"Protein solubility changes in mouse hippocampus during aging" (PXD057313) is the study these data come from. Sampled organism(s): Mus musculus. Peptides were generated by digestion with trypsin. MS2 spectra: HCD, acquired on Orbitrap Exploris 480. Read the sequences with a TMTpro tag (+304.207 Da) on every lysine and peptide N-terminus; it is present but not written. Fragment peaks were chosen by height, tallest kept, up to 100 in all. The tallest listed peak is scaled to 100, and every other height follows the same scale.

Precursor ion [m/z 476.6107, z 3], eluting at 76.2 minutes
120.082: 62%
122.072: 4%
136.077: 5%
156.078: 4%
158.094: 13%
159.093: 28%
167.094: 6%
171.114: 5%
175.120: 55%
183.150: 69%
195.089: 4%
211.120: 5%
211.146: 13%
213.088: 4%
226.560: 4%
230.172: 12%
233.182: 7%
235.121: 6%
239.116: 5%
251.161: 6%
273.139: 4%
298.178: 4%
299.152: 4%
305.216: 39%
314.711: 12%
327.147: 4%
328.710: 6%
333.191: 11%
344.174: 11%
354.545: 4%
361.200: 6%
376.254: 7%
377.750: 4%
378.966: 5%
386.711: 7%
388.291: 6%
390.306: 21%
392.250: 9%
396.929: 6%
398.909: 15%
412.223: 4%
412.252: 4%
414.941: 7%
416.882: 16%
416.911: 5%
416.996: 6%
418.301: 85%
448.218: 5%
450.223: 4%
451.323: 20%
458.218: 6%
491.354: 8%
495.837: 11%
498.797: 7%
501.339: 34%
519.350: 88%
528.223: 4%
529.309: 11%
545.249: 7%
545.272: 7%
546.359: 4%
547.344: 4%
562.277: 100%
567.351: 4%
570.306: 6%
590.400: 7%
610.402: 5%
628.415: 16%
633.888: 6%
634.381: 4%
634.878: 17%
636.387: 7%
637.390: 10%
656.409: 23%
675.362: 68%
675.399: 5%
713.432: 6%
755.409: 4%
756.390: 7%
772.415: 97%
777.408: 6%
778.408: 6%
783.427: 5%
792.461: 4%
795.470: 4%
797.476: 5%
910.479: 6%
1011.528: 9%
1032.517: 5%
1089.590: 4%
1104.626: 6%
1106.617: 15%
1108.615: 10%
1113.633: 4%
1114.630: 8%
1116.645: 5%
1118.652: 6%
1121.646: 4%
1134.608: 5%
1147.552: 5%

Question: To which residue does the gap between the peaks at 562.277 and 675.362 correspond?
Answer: The step is 113.085; leucine or isoleucine (L/I) has residue mass 113.084 and matches it.

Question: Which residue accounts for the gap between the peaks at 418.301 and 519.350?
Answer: A residue mass of 101.048, that of threonine (T), matches the observed gap of 101.049.

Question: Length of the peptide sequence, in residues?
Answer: The peptide is 9 residues long.

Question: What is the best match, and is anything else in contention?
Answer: LTHPISNWR - near certain, 99%

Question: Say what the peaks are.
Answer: y1-NH3 = 158.094, imm. W = 159.093, y1 = 175.120, internal PI-CO = 183.150, internal TH-CO = 211.120, internal PI = 211.146, internal HP = 235.121, internal TH = 239.116, internal PIS = 298.178, intact tag = 305.216, b3++ = 328.710, y2-NH3 = 344.174, y2 = 361.200, y6++ = 386.711, a1 = 390.306, internal PISN = 412.223, b1 = 418.301, y3-NH3 = 458.218, a2 = 491.354, b2-H2O = 501.339, b2 = 519.350, y4-NH3 = 545.249, y4 = 562.277, a3 = 628.415, b3 = 656.409, y5 = 675.362, y6 = 772.415

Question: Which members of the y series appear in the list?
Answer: y1, y2, y4, y5 and y6.

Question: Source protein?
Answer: Lysophosphatidylcholine acyltransferase 2 (Lpcat2, Q8BYI6), residues 95 to 103.

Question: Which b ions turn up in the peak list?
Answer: b1, b2 and b3.

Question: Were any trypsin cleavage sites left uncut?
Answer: None.